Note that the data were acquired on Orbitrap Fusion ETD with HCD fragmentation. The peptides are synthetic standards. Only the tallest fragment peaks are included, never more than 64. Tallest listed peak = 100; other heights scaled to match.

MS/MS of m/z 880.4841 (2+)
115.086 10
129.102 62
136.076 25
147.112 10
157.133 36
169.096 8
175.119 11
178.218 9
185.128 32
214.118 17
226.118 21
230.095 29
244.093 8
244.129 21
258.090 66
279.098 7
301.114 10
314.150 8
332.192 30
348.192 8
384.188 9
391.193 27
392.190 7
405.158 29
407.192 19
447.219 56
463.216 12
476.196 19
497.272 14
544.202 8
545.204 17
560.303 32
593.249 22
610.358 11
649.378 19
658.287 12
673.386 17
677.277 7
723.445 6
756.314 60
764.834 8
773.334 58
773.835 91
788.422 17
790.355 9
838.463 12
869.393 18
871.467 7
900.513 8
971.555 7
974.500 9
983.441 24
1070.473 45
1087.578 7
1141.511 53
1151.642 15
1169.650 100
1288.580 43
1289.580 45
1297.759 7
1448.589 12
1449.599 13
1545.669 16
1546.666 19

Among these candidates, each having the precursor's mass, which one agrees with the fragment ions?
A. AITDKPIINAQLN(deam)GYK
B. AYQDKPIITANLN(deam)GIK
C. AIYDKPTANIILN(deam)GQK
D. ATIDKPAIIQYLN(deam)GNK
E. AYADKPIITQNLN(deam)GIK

Best fit: C
Number of matched b and y ions: 3 for A, 1 for B, 15 for C, 1 for D and 1 for E.

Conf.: near certain, 99%
Labelled peaks:
ion	m/z
y(1)-H2O	129.10
immonium Y	136.08
y(1)	147.11
a(2)	157.13
b(2)	185.13
internal N(deam)GQ	301.11
y(3)	332.19
b(3)	348.19
internal PTAN	384.19
internal YDK	407.19
y(4)	447.22
b(4)	463.22
internal PTANI	497.27
y(5)	560.30
internal PTANII	610.36
y(12) 2+	649.38
y(6)	673.39
y(14) 2+	788.42
y(8)	900.51
y(9)	971.56
b(9)	974.50
b(10)	1087.58
y(11)-H2O	1151.64
y(11)	1169.65